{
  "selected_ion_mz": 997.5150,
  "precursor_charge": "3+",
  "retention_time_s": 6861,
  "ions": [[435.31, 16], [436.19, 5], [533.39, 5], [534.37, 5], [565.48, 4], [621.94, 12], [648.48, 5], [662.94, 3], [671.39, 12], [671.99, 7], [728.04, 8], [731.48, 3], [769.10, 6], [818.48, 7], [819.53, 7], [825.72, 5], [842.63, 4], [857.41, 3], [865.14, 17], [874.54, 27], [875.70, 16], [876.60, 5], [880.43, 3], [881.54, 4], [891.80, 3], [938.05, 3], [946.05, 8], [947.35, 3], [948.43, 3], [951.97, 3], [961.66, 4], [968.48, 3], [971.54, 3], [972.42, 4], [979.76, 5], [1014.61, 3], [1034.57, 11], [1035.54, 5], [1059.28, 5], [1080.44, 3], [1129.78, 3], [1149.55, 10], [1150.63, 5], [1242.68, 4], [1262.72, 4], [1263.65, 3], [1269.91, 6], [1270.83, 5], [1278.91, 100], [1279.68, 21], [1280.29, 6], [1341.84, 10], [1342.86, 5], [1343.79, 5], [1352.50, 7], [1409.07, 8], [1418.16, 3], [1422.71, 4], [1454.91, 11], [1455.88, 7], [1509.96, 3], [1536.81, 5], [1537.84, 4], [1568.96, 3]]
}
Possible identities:
* [TMTpro]-DLPTSPVDLVINC[Carbamidomethyl]LDC[Carbamidomethyl]PENVFLR - 99%
PTMs: a TMTpro tag on the N-terminus, carbamidomethylation on C13 and carbamidomethylation on C16
Theoretical neutral mass: 2989.5214 Da
Matched intensity: 70%
Bond coverage: 16 of 22
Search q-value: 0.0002
Protein's organism: Homo sapiens
Order not fixed by the main ion series: D1-L2, P3-T4, P6-V7, P17-E18, N19-V20, F21-L22
Fragment ions: y3 (435.31); y3 iso1 (436.19); b2 (533.39); b9 2+ (621.94); y5 (648.48); b10 2+ (671.39); b11 2+ (728.04); b4 (731.48); y12 2+ (769.10); b5 (818.48); b13 2+ (865.14); y7 (874.54); y7 iso1 (875.70); b7 (1014.61); y8 (1034.57); y8 iso1 (1035.54); b16 2+ (1059.28); b8 (1129.78); y9 (1149.55); y9 iso1 (1150.63); b9 (1242.68); y10 (1262.72); y10 iso1 (1263.65); b20 2+ (1278.91); b10 (1341.84); b10 iso1 (1342.86); b22 2+ (1409.07); y11 (1422.71); b11 (1454.91); b11 iso1 (1455.88); y12 (1536.81); y12 iso1 (1537.84); b12 (1568.96)

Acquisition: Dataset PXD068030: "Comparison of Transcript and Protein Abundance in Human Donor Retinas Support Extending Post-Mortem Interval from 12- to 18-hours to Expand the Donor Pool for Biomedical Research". Organism: Homo sapiens. The sample: material: retina (macular punch inferior to fovea); mixed in multiplex: post-mortem interval 12 h and 18 h, 7 donors; fraction: high pH fraction 29% acetonitrile. Digestion of the proteins employed trypsin. The measurements used Orbitrap Eclipse as the mass spectrometer and CID for fragmentation. Low-resolution MS/MS; allow 0.5 m/z on fragment masses.